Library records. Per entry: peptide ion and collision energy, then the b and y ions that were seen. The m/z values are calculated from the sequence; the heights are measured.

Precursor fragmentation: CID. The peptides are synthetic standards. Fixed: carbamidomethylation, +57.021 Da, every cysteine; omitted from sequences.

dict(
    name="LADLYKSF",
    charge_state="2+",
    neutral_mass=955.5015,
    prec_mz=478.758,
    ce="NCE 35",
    peak_list=[
    (166.086, 6, "y1"),
    (185.128, 31, "b2"),
    (253.118, 12, "y2"),
    (300.155, 27, "b3"),
    (381.213, 12, "y3"),
    (386.697, 8, "y6 2+"),
    (396.219, 1, "b7 2+"),
    (413.239, 36, "b4"),
    (422.216, 10, "y7 2+"),
    (544.277, 48, "y4"),
    (576.303, 12, "b5"),
    (657.361, 18, "y5"),
    (704.398, 9, "b6"),
    (772.388, 100, "y6"),
    (791.430, 12, "b7"),
    (843.425, 9, "y7")
]
)

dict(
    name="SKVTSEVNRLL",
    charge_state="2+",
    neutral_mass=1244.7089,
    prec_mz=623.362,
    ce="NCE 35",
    peak_list=[
    (216.134, 17, "b2"),
    (245.186, 2, "y2"),
    (315.203, 21, "b3"),
    (401.287, 7, "y3"),
    (416.250, 11, "b4"),
    (466.264, 2, "y8 2+"),
    (501.272, 26, "b9 2+"),
    (503.282, 6, "b5"),
    (515.330, 21, "y4"),
    (557.814, 81, "b10 2+"),
    (579.846, 14, "y10 2+"),
    (614.398, 47, "y5"),
    (632.325, 4, "b6"),
    (731.393, 10, "b7"),
    (743.441, 22, "y6"),
    (830.473, 43, "y7"),
    (845.436, 4, "b8"),
    (931.521, 100, "y8"),
    (1001.537, 4, "b9"),
    (1030.589, 69, "y9"),
    (1114.621, 1, "b10")
]
)

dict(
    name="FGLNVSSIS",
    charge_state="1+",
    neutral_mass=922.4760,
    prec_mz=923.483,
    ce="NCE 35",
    peak_list=[
    (432.224, 5, "b4"),
    (492.266, 1, "y5"),
    (531.293, 19, "b5"),
    (606.309, 2, "y6"),
    (618.325, 17, "b6"),
    (705.357, 19, "b7"),
    (719.393, 5, "y7"),
    (818.441, 100, "b8")
]
)

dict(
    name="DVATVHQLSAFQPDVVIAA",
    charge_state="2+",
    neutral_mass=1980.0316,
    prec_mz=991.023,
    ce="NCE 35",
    peak_list=[
    (373.245, 3, "y4"),
    (511.767, 1, "b10 2+"),
    (585.301, 2, "b11 2+"),
    (587.340, 2, "y6"),
    (649.330, 2, "b12 2+"),
    (684.393, 47, "y7"),
    (697.857, 1, "b13 2+"),
    (748.399, 2, "y14 2+"),
    (751.373, 3, "b7"),
    (755.370, 3, "b14 2+"),
    (797.933, 3, "y15 2+"),
    (804.904, 22, "b15 2+"),
    (812.451, 28, "y8"),
    (848.457, 5, "y16 2+"),
    (854.439, 71, "b16 2+"),
    (864.457, 14, "b8"),
    (883.975, 7, "y17 2+"),
    (910.981, 74, "b17 2+"),
    (933.510, 8, "y18 2+"),
    (946.499, 61, "b18 2+"),
    (951.489, 14, "b9"),
    (959.520, 23, "y9"),
    (1022.527, 19, "b10"),
    (1030.557, 4, "y10"),
    (1117.589, 6, "y11"),
    (1169.595, 48, "b11"),
    (1297.654, 100, "b12"),
    (1358.731, 1, "y13"),
    (1394.706, 1, "b13"),
    (1495.790, 3, "y14"),
    (1509.733, 3, "b14"),
    (1594.859, 1, "y15"),
    (1608.802, 11, "b15"),
    (1707.870, 8, "b16")
]
)

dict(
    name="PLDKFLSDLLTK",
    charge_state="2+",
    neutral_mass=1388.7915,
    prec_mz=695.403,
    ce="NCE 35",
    peak_list=[
    (211.144, 4, "b2"),
    (248.160, 12, "y2"),
    (326.171, 27, "b3"),
    (357.713, 3, "b6 2+"),
    (361.245, 6, "y3"),
    (454.266, 32, "b4"),
    (474.329, 54, "y4"),
    (515.284, 2, "b9 2+"),
    (532.821, 6, "y9 2+"),
    (571.826, 2, "b10 2+"),
    (589.356, 13, "y5"),
    (590.335, 27, "y10 2+"),
    (601.334, 25, "b5"),
    (622.350, 3, "b11 2+"),
    (646.877, 16, "y11 2+"),
    (676.388, 48, "y6"),
    (714.419, 23, "b6"),
    (789.472, 59, "y7"),
    (801.451, 8, "b7"),
    (916.477, 39, "b8"),
    (936.540, 100, "y8"),
    (1029.562, 11, "b9"),
    (1064.635, 24, "y9"),
    (1142.646, 26, "b10"),
    (1179.662, 28, "y10"),
    (1243.693, 14, "b11"),
    (1292.746, 3, "y11")
]
)

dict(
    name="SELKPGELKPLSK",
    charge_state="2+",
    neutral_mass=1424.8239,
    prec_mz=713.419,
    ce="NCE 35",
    peak_list=[
    (217.082, 3, "b2"),
    (234.145, 1, "y2"),
    (330.166, 4, "b3"),
    (444.282, 14, "y4"),
    (458.261, 1, "b4"),
    (484.792, 7, "y9 2+"),
    (548.840, 9, "y10 2+"),
    (555.314, 2, "b5"),
    (572.377, 2, "y5"),
    (596.850, 3, "b11 2+"),
    (605.382, 15, "y11 2+"),
    (612.335, 1, "b6"),
    (640.366, 2, "b12 2+"),
    (685.461, 5, "y6"),
    (741.378, 3, "b7"),
    (854.462, 3, "b8"),
    (871.525, 3, "y8"),
    (968.578, 100, "y9"),
    (982.557, 14, "b9"),
    (1096.672, 3, "y10"),
    (1192.694, 3, "b11")
]
)

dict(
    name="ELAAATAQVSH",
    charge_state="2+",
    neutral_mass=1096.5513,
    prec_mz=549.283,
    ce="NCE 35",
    peak_list=[
    (156.077, 2, "y1"),
    (243.109, 16, "y2"),
    (271.140, 2, "y5 2+"),
    (314.171, 10, "b3"),
    (342.177, 15, "y3"),
    (357.182, 3, "y7 2+"),
    (385.208, 9, "b4"),
    (392.701, 4, "y8 2+"),
    (428.220, 14, "y9 2+"),
    (456.245, 17, "b5"),
    (470.236, 21, "y4"),
    (484.762, 1, "y10 2+"),
    (541.273, 29, "y5"),
    (557.293, 4, "b6"),
    (628.330, 6, "b7"),
    (642.321, 100, "y6"),
    (713.358, 74, "y7"),
    (756.389, 6, "b8"),
    (784.395, 32, "y8"),
    (855.457, 38, "b9"),
    (942.489, 8, "b10")
]
)

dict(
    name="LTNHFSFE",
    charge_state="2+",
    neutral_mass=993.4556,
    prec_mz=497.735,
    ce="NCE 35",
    peak_list=[
    (148.060, 19, "y1"),
    (215.139, 6, "b2"),
    (295.129, 44, "y2"),
    (350.674, 2, "b6 2+"),
    (382.161, 6, "y3"),
    (424.208, 16, "b7 2+"),
    (441.193, 10, "y7 2+"),
    (466.241, 14, "b4"),
    (529.229, 8, "y4"),
    (613.309, 16, "b5"),
    (666.288, 2, "y5"),
    (700.341, 90, "b6"),
    (780.331, 18, "y6"),
    (847.410, 100, "b7"),
    (881.379, 7, "y7")
]
)

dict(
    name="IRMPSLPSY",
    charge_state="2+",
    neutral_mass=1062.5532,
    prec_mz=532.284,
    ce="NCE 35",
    peak_list=[
    (182.081, 6, "y1"),
    (269.113, 3, "y2"),
    (270.192, 4, "b2"),
    (366.166, 76, "y3"),
    (398.231, 11, "b7 2+"),
    (401.233, 4, "b3"),
    (441.747, 12, "b8 2+"),
    (479.250, 2, "y4"),
    (585.318, 3, "b5"),
    (663.335, 3, "y6"),
    (698.402, 100, "b6"),
    (794.375, 5, "y7"),
    (795.455, 2, "b7"),
    (882.487, 11, "b8")
]
)

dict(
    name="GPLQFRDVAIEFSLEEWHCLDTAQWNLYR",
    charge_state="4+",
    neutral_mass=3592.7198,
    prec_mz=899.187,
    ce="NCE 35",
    peak_list=[
    (338.182, 16, "y2"),
    (376.198, 4, "y5 2+"),
    (396.224, 3, "b4"),
    (407.714, 2, "b7 2+"),
    (440.227, 7, "y6 2+"),
    (451.266, 11, "y3"),
    (457.248, 2, "b8 2+"),
    (475.746, 2, "y7 2+"),
    (492.767, 4, "b9 2+"),
    (526.270, 5, "y8 2+"),
    (543.293, 5, "b5"),
    (549.309, 11, "b10 2+"),
    (565.309, 37, "y4"),
    (583.783, 3, "y9 2+"),
    (588.275, 3, "y13 3+"),
    (613.830, 19, "b11 2+"),
    (631.290, 5, "y14 3+"),
    (640.325, 5, "y10 2+"),
    (674.304, 5, "y15 3+"),
    (687.364, 14, "b12 2+"),
    (699.394, 6, "b6"),
    (711.999, 2, "y16 3+"),
    (719.025, 6, "b18 3+"),
    (720.340, 3, "y11 2+"),
    (730.880, 7, "b13 2+"),
    (741.009, 3, "y17 3+"),
    (751.389, 99, "y5"),
    (772.369, 9, "b19 3+"),
    (787.422, 20, "b14 2+"),
    (788.870, 11, "y12 2+"),
    (790.032, 9, "y18 3+"),
    (810.063, 15, "b20 3+"),
    (814.421, 9, "b7"),
    (833.046, 12, "y19 3+"),
    (848.406, 15, "b21 3+"),
    (851.944, 38, "b15 2+"),
    (870.741, 12, "y20 3+"),
    (879.447, 73, "y6"),
    (881.910, 73, "y13 2+"),
    (905.767, 5, "b23 3+"),
    (913.489, 7, "b8"),
    (916.465, 18, "b16 2+"),
    (927.443, 5, "y22 3+"),
    (946.431, 9, "y14 2+"),
    (948.453, 23, "b24 3+"),
    (950.484, 19, "y7"),
    (965.785, 6, "y23 3+"),
    (984.526, 11, "b9"),
    (1009.505, 27, "b17 2+"),
    (1010.952, 86, "y15 2+"),
    (1017.819, 4, "y24 3+"),
    (1048.494, 21, "b26 3+"),
    (1051.532, 14, "y8"),
    (1066.842, 3, "y25 3+"),
    (1067.494, 21, "y16 2+"),
    (1078.034, 25, "b18 2+"),
    (1086.189, 100, "b27 3+"),
    (1097.610, 19, "b10"),
    (1109.528, 6, "y26 3+"),
    (1111.010, 11, "y17 2+"),
    (1140.543, 32, "b28 3+"),
    (1147.222, 4, "y27 3+"),
    (1158.049, 24, "b19 2+"),
    (1166.559, 13, "y9"),
    (1179.573, 2, "y28 3+"),
    (1184.544, 23, "y18 2+"),
    (1214.591, 47, "b20 2+"),
    (1226.653, 12, "b11"),
    (1249.066, 8, "y19 2+"),
    (1272.105, 46, "b21 2+"),
    (1279.643, 4, "y10"),
    (1305.608, 3, "y20 2+"),
    (1322.629, 11, "b22 2+"),
    (1341.126, 3, "y21 2+"),
    (1358.147, 25, "b23 2+"),
    (1373.721, 3, "b12"),
    (1390.661, 1, "y22 2+"),
    (1422.177, 15, "b24 2+"),
    (1439.674, 2, "y11"),
    (1573.837, 2, "b14"),
    (1576.733, 1, "y12")
]
)

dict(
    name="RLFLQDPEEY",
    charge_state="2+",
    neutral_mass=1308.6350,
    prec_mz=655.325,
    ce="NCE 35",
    peak_list=[
    (270.192, 4, "b2"),
    (311.124, 4, "y2"),
    (417.261, 7, "b3"),
    (435.745, 2, "b7 2+"),
    (440.166, 1, "y3"),
    (500.267, 11, "b8 2+"),
    (530.345, 20, "b4"),
    (537.219, 38, "y4"),
    (564.788, 100, "b9 2+"),
    (658.404, 6, "b5"),
    (773.430, 58, "b6"),
    (780.305, 7, "y6"),
    (870.483, 3, "b7"),
    (893.389, 11, "y7"),
    (999.526, 31, "b8"),
    (1040.457, 5, "y8"),
    (1128.568, 39, "b9")
]
)